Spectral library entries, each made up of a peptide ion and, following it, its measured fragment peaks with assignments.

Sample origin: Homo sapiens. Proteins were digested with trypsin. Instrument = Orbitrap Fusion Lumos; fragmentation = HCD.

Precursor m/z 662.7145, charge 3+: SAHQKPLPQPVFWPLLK
mz 120.081 abund 5 "imm. F"
mz 129.102 abund 20 "y1-H2O"
mz 147.112 abund 5 "y1"
mz 178.284 abund 5
mz 183.149 abund 5
mz 186.123 abund 5
mz 187.107 abund 9
mz 214.118 abund 6
mz 226.118 abund 16
mz 243.145 abund 4
mz 260.197 abund 5 "y2"
mz 296.135 abund 5 "b3"
mz 342.213 abund 6
mz 361.186 abund 6
mz 424.193 abund 5 "b4"
mz 438.756 abund 4
mz 440.279 abund 100
mz 470.333 abund 15 "y4"
mz 480.274 abund 6
mz 494.272 abund 9 "b9++"
mz 500.304 abund 7 "y8++"
mz 604.350 abund 8 "y10-NH3++"
mz 611.378 abund 5
mz 635.335 abund 10
mz 644.696 abund 10
mz 645.031 abund 22
mz 656.413 abund 5 "y5"
mz 658.379 abund 11
mz 658.630 abund 7
mz 682.391 abund 7
mz 682.726 abund 28
mz 720.085 abund 5
mz 720.421 abund 25
mz 748.419 abund 7
mz 762.425 abund 11 "b7"
mz 765.900 abund 8
mz 769.108 abund 7
mz 769.443 abund 50
mz 776.405 abund 5
mz 802.465 abund 25
mz 819.456 abund 9
mz 822.442 abund 5
mz 840.480 abund 26
mz 844.136 abund 9
mz 879.552 abund 5
mz 884.491 abund 5
mz 884.991 abund 11
mz 946.477 abund 6
mz 958.532 abund 5
mz 967.043 abund 9
mz 987.536 abund 6 "b9"
mz 999.602 abund 44 "y8"
mz 1023.585 abund 10
mz 1053.531 abund 9
mz 1054.566 abund 14
mz 1099.505 abund 6
mz 1146.593 abund 5
mz 1166.615 abund 10
mz 1279.700 abund 5
mz 1280.703 abund 6
mz 1426.767 abund 6
mz 1427.770 abund 10
mz 1526.839 abund 5
mz 1640.880 abund 5
P(correct): 0.99

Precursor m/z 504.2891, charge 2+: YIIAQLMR
mz 110.071 abund 2
mz 120.081 abund 16
mz 129.102 abund 7
mz 136.076 abund 33 "imm. Y"
mz 143.118 abund 2
mz 147.113 abund 3
mz 149.045 abund 6
mz 157.133 abund 2 "int. IA-CO"
mz 165.102 abund 7
mz 167.055 abund 9
mz 168.055 abund 2
mz 173.128 abund 2
mz 175.119 abund 7 "y1"
mz 178.281 abund 8
mz 185.128 abund 2 "int. IA"
mz 187.086 abund 2
mz 199.180 abund 5
mz 201.123 abund 4
mz 218.150 abund 2
mz 228.097 abund 2
mz 228.134 abund 2
mz 239.095 abund 3
mz 240.135 abund 2
mz 242.151 abund 3 "int. QL"
mz 244.165 abund 3
mz 245.131 abund 2 "int. LM"
mz 249.160 abund 56 "a2"
mz 259.107 abund 3
mz 259.181 abund 2
mz 260.139 abund 6
mz 260.197 abund 3
mz 276.134 abund 10
mz 277.154 abund 19 "b2"
mz 278.113 abund 4
mz 281.051 abund 5
mz 282.051 abund 5
mz 287.175 abund 2
mz 288.134 abund 3
mz 289.134 abund 2 "y2-NH3"
mz 299.061 abund 20
mz 300.062 abund 25
mz 313.187 abund 3 "int. IAQ"
mz 318.191 abund 5
mz 344.976 abund 4
mz 345.976 abund 5
mz 359.028 abund 4
mz 360.028 abund 6
mz 373.208 abund 6
mz 390.240 abund 3 "b3"
mz 391.196 abund 2
mz 402.215 abund 2 "y3-NH3"
mz 415.036 abund 4
mz 416.037 abund 18
mz 419.243 abund 3 "y3"
mz 455.770 abund 2
mz 530.271 abund 2 "y4-NH3"
mz 547.302 abund 10 "y4"
mz 618.338 abund 39 "y5"
mz 632.382 abund 3
mz 720.392 abund 9
mz 731.423 abund 100 "y6"
mz 813.484 abund 2
mz 837.444 abund 3
mz 844.505 abund 9 "y7"
P(correct): 0.99

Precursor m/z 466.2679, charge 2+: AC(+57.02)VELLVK
mz 115.086 abund 9
mz 126.055 abund 1
mz 129.102 abund 5 "y1-H2O"
mz 130.086 abund 6 "y1-NH3"
mz 133.043 abund 4 "imm. C(cam)"
mz 141.066 abund 2
mz 147.113 abund 16 "y1"
mz 159.091 abund 2
mz 170.027 abund 2
mz 185.165 abund 2
mz 196.144 abund 2
mz 197.128 abund 4
mz 198.022 abund 2
mz 201.123 abund 1 "int. VE-CO"
mz 204.080 abund 23 "a2"
mz 214.155 abund 2
mz 215.048 abund 29
mz 215.085 abund 3
mz 225.123 abund 1 "int. EL-H2O"
mz 227.175 abund 3 "int. LL"
mz 228.170 abund 3 "y2-H2O"
mz 229.118 abund 9 "int. VE"
mz 232.075 abund 46 "b2"
mz 232.111 abund 16 "int. C(+57.02)V-CO"
mz 240.134 abund 8
mz 243.134 abund 6 "int. EL"
mz 246.181 abund 20 "y2"
mz 260.106 abund 5 "int. C(+57.02)V"
mz 274.187 abund 11
mz 326.243 abund 2 "int. LLV"
mz 331.143 abund 3 "b3"
mz 338.207 abund 3 "int. ELL-H2O"
mz 342.202 abund 25 "int. VEL"
mz 356.218 abund 11 "int. ELL"
mz 359.265 abund 13 "y3"
mz 389.149 abund 5 "int. C(+57.02)VE"
mz 389.214 abund 4
mz 421.743 abund 7 "y7-H2O++"
mz 422.238 abund 2 "y7-NH3++"
mz 423.235 abund 2
mz 427.291 abund 7
mz 430.749 abund 18 "y7++"
mz 437.275 abund 2
mz 441.270 abund 5
mz 448.147 abund 1
mz 448.749 abund 2
mz 455.286 abund 21 "int. VELL"
mz 457.229 abund 4
mz 460.185 abund 2 "b4"
mz 472.349 abund 18 "y4"
mz 485.206 abund 1
mz 502.233 abund 5 "int. C(+57.02)VEL"
mz 526.359 abund 2
mz 554.354 abund 5
mz 573.270 abund 2 "b5"
mz 575.293 abund 4
mz 583.381 abund 6 "y5-H2O"
mz 601.391 abund 48 "y5"
mz 615.316 abund 4
mz 640.272 abund 3
mz 690.320 abund 6
mz 700.459 abund 100 "y6"
mz 843.464 abund 2 "y7-NH3"
mz 860.490 abund 13 "y7"
P(correct): 0.99

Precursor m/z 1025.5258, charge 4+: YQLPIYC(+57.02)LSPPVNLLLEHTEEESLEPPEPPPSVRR
mz 136.075 abund 16 "imm. Y"
mz 178.283 abund 8
mz 181.097 abund 13
mz 183.149 abund 13
mz 211.144 abund 15
mz 246.127 abund 4
mz 275.102 abund 8 "b2-NH3"
mz 292.129 abund 64 "b2"
mz 324.101 abund 10
mz 361.153 abund 4 "int. C(+57.02)LS"
mz 374.207 abund 9 "int. PIY"
mz 404.742 abund 13 "y7++"
mz 405.212 abund 16 "b3"
mz 437.185 abund 5 "int. IYC(+57.02)"
mz 524.216 abund 5 "int. YC(+57.02)LS"
mz 534.237 abund 8 "int. PIYC(+57.02)"
mz 556.312 abund 3
mz 566.316 abund 28 "y10++"
mz 615.349 abund 4 "b5"
mz 619.326 abund 4
mz 647.321 abund 8 "int. PIYC(+57.02)L"
mz 716.342 abund 3
mz 734.353 abund 11 "int. PIYC(+57.02)LS"
mz 808.477 abund 9 "y7"
mz 924.469 abund 6 "y32++++"
mz 924.724 abund 27
mz 924.974 abund 24
mz 952.995 abund 14
mz 953.246 abund 17
mz 955.830 abund 9
mz 974.982 abund 4 "y17++"
mz 982.174 abund 3
mz 987.847 abund 51 "y26+++"
mz 988.181 abund 100 "y26+++ 13C"
mz 1016.857 abund 9 "y27+++"
mz 1017.192 abund 25 "y27+++ 13C"
mz 1043.511 abund 5 "y18++"
mz 1044.013 abund 9 "y18++ 13C"
mz 1054.887 abund 4
mz 1108.031 abund 6 "y19++"
mz 1108.230 abund 6
mz 1108.543 abund 11
mz 1131.624 abund 9 "y10"
mz 1162.584 abund 8
mz 1164.574 abund 10 "y20++"
mz 1221.117 abund 6 "y21++"
mz 1221.618 abund 12 "y21++ 13C"
mz 1232.295 abund 4 "y32+++"
mz 1232.629 abund 14 "y32+++ 13C"
mz 1270.323 abund 4
mz 1278.159 abund 5
mz 1334.680 abund 5 "y23++"
mz 1335.181 abund 12 "y23++ 13C"
mz 1384.715 abund 4
mz 1432.740 abund 13 "y25++"
mz 1481.266 abund 29 "y26++"
mz 1481.768 abund 71 "y26++ 13C"
mz 1524.781 abund 18 "y27++"
mz 1525.283 abund 40 "y27++ 13C"
mz 1581.326 abund 6 "y28++"
mz 1581.824 abund 15 "y28++ 13C"
mz 1661.840 abund 8
mz 1743.371 abund 7 "b30++"
mz 1830.906 abund 4
P(correct): 0.99

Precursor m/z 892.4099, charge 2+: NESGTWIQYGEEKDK
mz 129.102 abund 19 "y1-H2O"
mz 147.112 abund 13 "y1"
mz 159.091 abund 25 "imm. W"
mz 175.118 abund 18
mz 178.287 abund 12
mz 181.060 abund 9
mz 199.071 abund 14
mz 216.097 abund 57 "a2"
mz 226.082 abund 32 "b2-H2O"
mz 227.066 abund 9 "b2-NH3"
mz 240.134 abund 9
mz 244.093 abund 100 "b2"
mz 262.139 abund 25 "y2"
mz 272.175 abund 9
mz 288.134 abund 9 "int. TW"
mz 313.114 abund 9 "b3-H2O"
mz 331.124 abund 19 "b3"
mz 370.135 abund 13 "b4-H2O"
mz 390.235 abund 21 "y3"
mz 414.178 abund 14
mz 432.187 abund 12 "int. SGTW"
mz 454.156 abund 13
mz 471.182 abund 13 "b5-H2O"
mz 472.169 abund 9 "b5-NH3"
mz 489.194 abund 16 "b5"
mz 501.267 abund 9 "y4-H2O"
mz 519.278 abund 25 "y4"
mz 640.237 abund 19
mz 647.277 abund 9 "a6"
mz 648.319 abund 15 "y5"
mz 650.363 abund 31
mz 657.262 abund 21 "b6-H2O"
mz 658.252 abund 12 "b6-NH3"
mz 675.276 abund 12 "b6"
mz 705.343 abund 77 "y6"
mz 762.366 abund 8
mz 770.347 abund 12 "b7-H2O"
mz 770.867 abund 29 "y13++"
mz 771.367 abund 32 "y13++ 13C"
mz 788.357 abund 9 "b7"
mz 833.335 abund 8
mz 840.881 abund 11
mz 843.356 abund 21
mz 843.855 abund 31
mz 868.406 abund 89 "y7"
mz 874.900 abund 15
mz 875.385 abund 9
mz 875.471 abund 9
mz 883.409 abund 12 "p-H2O++"
mz 883.907 abund 24 "p-H2O++ 13C"
mz 978.454 abund 20 "y8-H2O"
mz 979.442 abund 67 "y8-NH3"
mz 996.465 abund 85 "y8"
mz 1092.530 abund 8 "y9-NH3"
mz 1109.549 abund 86 "y9"
mz 1295.629 abund 61 "y10"
mz 1296.632 abund 72 "y10 13C"
mz 1396.673 abund 16 "y11"
mz 1397.683 abund 24 "y11 13C"
mz 1453.698 abund 26 "y12"
mz 1454.702 abund 42 "y12 13C"
mz 1523.710 abund 11 "y13-NH3"
mz 1540.733 abund 37 "y13"
mz 1541.733 abund 59 "y13 13C"
P(correct): 0.99